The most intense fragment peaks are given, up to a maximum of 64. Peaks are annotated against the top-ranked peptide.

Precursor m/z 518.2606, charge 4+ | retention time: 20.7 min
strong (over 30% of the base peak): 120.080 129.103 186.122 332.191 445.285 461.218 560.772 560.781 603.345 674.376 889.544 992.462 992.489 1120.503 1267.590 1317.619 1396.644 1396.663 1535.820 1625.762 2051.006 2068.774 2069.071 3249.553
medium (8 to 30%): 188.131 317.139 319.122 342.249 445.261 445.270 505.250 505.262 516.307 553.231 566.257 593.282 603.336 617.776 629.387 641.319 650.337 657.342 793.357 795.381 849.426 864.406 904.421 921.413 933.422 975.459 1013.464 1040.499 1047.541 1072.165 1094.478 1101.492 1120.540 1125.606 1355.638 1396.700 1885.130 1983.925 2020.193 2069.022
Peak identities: 332.19 y3, 445.27 y4, 516.31 y5, 603.35 y6, 674.38 y7, 461.22 b8^2, 992.49 b9, 1120.54 b10, 560.77 b10^2, 1267.59 b11, 1396.64 b12, 1625.76 b15, 904.42 b8-NH3, 975.46 b9-NH3, 120.08 immonium F
Rank 1: KDSGRDYVAQFEASALGKQ - 99%
Molecular formula: C89H140N26O31 | Precursor mass error: -2.2 ppm | Cleavages seen: 9 of 18 | From protein: Apolipoprotein A-I (APOA1, P15497) | Organism: Bos taurus | Measured neutral mass: 2069.013 Da

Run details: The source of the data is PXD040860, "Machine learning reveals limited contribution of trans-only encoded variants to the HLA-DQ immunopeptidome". The sample was obtained from Homo sapiens. Sample conditions: run type: fraction series; material: HLA-homozygous B lymphoblastoid cells; medium: RPMI with 15% fetal bovine serum and sodium pyruvate; extract: HLA-DQ-bound peptides (SPVL3 antibody affinity eluate); fraction: RP-HPLC fraction 22. Undigested sample; no protease applied. The experiment used TripleTOF 5600 as its mass spectrometer.